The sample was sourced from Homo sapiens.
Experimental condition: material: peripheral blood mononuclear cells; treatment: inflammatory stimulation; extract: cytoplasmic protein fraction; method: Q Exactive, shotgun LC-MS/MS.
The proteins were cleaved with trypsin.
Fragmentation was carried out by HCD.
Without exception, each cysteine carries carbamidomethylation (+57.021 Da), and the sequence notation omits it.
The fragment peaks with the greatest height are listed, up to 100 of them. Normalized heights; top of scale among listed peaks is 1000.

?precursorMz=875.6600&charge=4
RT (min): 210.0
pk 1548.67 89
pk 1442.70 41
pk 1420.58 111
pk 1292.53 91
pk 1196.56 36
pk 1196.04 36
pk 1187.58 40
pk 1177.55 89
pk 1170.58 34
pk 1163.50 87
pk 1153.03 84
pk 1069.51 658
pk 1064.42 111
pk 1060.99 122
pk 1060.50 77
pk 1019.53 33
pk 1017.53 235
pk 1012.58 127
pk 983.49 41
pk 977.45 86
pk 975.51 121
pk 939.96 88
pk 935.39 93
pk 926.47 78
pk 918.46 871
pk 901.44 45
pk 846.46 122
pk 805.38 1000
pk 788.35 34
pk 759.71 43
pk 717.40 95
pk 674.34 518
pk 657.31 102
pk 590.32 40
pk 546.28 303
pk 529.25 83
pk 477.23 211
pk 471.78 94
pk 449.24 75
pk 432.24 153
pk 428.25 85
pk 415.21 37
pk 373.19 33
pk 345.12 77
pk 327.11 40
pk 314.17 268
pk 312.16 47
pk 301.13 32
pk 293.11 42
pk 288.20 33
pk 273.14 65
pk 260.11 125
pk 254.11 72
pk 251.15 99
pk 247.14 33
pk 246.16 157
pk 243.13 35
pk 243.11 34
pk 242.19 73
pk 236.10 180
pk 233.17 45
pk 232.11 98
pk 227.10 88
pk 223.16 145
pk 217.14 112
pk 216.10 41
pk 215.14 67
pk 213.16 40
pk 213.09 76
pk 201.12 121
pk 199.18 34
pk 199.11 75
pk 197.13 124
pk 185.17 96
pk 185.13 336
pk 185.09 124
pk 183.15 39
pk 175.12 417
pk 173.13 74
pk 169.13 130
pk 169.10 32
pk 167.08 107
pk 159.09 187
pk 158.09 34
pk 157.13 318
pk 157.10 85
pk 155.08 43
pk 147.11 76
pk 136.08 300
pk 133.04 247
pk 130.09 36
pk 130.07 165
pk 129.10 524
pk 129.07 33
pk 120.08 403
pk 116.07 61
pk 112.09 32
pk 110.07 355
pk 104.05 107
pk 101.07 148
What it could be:
1. ALEYLKQEVEERFNESGDPSCVIMQNWAR via the M+1 peak (confidence 0.90)
Formula: C151H232N42O50S2 | Matched intensity: 69% | Cleavages seen: 18 of 28 | Protein match: Spliceosome associated factor 3, U4/U6 recycling protein (SART3, Q15020) | Protein positions: 452-480 | Taxon: Homo sapiens | Precursor neutral mass: 3498.611 Da (M+1 peak) | Residues the ladder does not order: A1-L2, K6-Q7, V9-E15, G17-D18, P19-S20
Fragment annotation:
* 101.07 = imm(Q)
* 104.05 = imm(M)
* 112.09 = imm(R-NH3)
* 120.08 = imm(F)
* 133.04 = imm(C(cam))
* 136.08 = imm(Y)
* 157.10 = int PS-CO
* 157.13 = a2
* 158.09 = y1-NH3
* 159.09 = imm(W)
* 167.08 = int PS-H2O
* 175.12 = y1
* 185.09 = int PS
* 185.13 = b2
* 185.17 = int VI-CO
* 213.09 = int DP
* 213.16 = int VI
* 215.14 = int LE-CO
* 232.11 = int CV-CO
* 242.19 = int LK
* 243.11 = int QN
* 243.13 = int LE
* 246.16 = y2
* 260.11 = int CV
* 273.14 = int NW-CO
* 293.11 = int EY
* 301.13 = int NW
* 314.17 = b3
* 327.11 = int PSC-H2O
* 345.12 = int PSC
* 373.19 = int CVI
* 415.21 = y3-NH3
* 432.24 = y3
* 449.24 = a4
* 477.23 = b4
* 529.25 = y4-NH3
* 546.28 = y4
* 590.32 = b5
* 657.31 = y5-NH3
* 674.34 = y5
* 788.35 = y6-NH3
* 805.38 = y6
* 846.46 = b7
* 901.44 = y7-NH3
* 918.46 = y7
* 939.96 = b15²⁺
* 975.51 = b8
* 983.49 = b16²⁺
* 1017.53 = y8
* 1060.50 = b18-H2O²⁺
* 1060.99 = b18-NH3²⁺
* 1069.51 = b18²⁺
* 1153.03 = b20-NH3²⁺
* 1177.55 = y9